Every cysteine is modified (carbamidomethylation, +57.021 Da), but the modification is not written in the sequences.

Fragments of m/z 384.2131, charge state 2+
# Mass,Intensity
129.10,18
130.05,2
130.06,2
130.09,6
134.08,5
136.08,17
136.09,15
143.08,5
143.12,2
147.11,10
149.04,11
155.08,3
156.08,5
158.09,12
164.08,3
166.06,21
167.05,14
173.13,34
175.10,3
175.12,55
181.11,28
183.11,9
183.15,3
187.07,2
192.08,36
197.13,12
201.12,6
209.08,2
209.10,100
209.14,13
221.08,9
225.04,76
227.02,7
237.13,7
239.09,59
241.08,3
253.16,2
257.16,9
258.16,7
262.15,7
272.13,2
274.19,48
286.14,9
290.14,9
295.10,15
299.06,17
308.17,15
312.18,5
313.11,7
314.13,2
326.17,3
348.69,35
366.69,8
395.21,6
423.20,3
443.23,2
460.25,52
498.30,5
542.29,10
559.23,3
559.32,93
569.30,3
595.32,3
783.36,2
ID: AHVGEVR
Conf.: near certain
PTMs: none
Chemical formula: C32H54N12O10
Calculated monoisotopic mass: 766.4086 Da
Error: +4.0 ppm
Explained intensity: 49%
Cleavages seen: 5 of 6
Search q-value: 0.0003
Organism: Homo sapiens
Neutral mass: 766.412 Da
Cleavage: one end was not made by the enzyme
Peak assignments:
m/z 158.09: y1-NH3
m/z 175.12: y1
m/z 181.11: a2
m/z 187.07: GE internal
m/z 209.10: b2
m/z 209.14: HV-CO internal
m/z 237.13: HV internal
m/z 257.16: y2-NH3
m/z 274.19: y2
m/z 286.14: VGE internal
m/z 308.17: b3
m/z 348.69: y6^2
m/z 423.20: HVGE internal
m/z 443.23: y4-NH3
m/z 460.25: y4
m/z 542.29: y5-NH3
m/z 559.32: y5

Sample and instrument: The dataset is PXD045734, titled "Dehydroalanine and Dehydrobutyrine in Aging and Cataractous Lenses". The material is from Homo sapiens. Proteins were digested with trypsin. Fragment spectra were generated by HCD and measured on Q Exactive.